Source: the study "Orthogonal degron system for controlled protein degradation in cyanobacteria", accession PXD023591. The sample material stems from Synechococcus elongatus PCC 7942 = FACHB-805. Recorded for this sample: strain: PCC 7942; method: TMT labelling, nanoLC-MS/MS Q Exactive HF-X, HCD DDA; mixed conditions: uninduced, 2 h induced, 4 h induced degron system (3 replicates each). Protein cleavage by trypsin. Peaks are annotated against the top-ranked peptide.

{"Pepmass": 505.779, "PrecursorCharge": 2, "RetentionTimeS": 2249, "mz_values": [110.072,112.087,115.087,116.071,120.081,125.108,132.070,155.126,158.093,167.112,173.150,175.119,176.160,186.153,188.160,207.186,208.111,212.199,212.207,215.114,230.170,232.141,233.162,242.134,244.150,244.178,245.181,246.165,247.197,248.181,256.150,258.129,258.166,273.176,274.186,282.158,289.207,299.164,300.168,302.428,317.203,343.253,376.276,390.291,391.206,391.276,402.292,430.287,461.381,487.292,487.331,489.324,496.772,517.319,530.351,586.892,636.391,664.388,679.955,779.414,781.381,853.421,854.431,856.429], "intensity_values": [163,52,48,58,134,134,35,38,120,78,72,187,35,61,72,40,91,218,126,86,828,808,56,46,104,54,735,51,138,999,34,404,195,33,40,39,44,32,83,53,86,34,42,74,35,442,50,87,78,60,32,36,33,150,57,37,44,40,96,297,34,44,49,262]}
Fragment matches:
y1 +R	175.119
y2 +G	232.141
b1 +[TMT6plex]-S	317.203
b2 +L	430.287
b3 +S	517.319
b4 +F	664.388
b5 +D	779.414
y1-17	158.093
y2-17	215.114
a1	289.207
a2	402.292
a3	489.324
a4	636.391
precursor-18^2	496.772
immonium R-17	112.087
immonium F	120.081
tag ion	230.170
Peptide: [TMT6plex]-SLSFDGR
Confidence in the match: 99%
Other possibilities: nothing close
PTMs: a TMT 6/10/11-plex tag on the N-terminus
Molecular formula: C41[13C]4H72N11[15N]O14
Matched intensity: 35%
Bond coverage: 6 of 6
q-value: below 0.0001